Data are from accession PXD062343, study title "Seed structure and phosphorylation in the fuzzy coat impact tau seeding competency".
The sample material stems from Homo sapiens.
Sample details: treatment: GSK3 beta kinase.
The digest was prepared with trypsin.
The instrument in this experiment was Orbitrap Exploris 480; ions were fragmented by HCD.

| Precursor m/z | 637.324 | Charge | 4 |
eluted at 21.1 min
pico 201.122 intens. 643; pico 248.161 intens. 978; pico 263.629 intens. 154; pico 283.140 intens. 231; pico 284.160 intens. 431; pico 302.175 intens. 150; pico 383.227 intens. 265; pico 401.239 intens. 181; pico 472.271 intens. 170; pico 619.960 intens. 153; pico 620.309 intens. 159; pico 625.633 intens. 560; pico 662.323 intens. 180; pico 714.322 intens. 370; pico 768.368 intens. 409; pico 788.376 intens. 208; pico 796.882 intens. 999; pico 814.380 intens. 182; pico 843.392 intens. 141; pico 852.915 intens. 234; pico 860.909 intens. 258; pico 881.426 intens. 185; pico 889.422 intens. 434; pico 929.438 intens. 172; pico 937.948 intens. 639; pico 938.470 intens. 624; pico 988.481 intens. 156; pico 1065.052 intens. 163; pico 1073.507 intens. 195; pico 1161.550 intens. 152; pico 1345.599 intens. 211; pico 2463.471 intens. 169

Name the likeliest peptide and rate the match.
VTTVVATPGQGPDRPQEVSYTDTK
Certainty: 99%

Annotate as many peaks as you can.
m/z 201.122: b_2
m/z 248.161: y_2
m/z 283.140: int PGQ
m/z 284.160: b_3-H2O
m/z 302.175: b_3
m/z 383.227: b_4-H2O
m/z 401.239: b_4
m/z 625.633: y_17^3
m/z 662.323: y_11^2
m/z 714.322: y_6
m/z 768.368: y_13^2
m/z 788.376: y_14-NH3^2
m/z 796.882: y_14^2
m/z 860.909: y_15^2
m/z 889.422: y_16^2
m/z 929.438: y_17-NH3^2
m/z 937.948: y_17^2
m/z 988.481: y_18^2
m/z 1073.507: y_20^2